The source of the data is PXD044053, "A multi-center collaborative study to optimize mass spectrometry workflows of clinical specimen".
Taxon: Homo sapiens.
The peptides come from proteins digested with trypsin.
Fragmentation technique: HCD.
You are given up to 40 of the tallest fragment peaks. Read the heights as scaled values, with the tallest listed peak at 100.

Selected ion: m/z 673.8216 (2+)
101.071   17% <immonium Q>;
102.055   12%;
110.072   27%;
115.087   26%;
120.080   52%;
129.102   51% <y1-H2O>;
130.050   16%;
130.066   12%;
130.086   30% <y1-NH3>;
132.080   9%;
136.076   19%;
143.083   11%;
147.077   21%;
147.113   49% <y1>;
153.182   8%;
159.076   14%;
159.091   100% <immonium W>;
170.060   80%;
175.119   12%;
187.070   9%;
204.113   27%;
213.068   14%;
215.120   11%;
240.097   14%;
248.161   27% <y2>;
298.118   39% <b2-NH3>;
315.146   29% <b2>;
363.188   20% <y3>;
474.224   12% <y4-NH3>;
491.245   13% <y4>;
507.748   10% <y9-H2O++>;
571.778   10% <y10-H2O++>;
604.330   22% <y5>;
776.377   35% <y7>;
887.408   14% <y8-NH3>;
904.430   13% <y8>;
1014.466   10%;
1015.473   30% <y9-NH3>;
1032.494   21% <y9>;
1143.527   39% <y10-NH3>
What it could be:
  WQQQGDLQDTK, probability 0.99
Modifications: none
Theoretical neutral mass: 1345.6262 Da
Error: +1.8 ppm
Explained intensity: 59%
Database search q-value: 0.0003
Protein: Secretogranin-1 (CHGB, P05060)
Position in protein: 483-493
Organism: Homo sapiens
Order not fixed by the main ion series: W1-Q2, G5-D6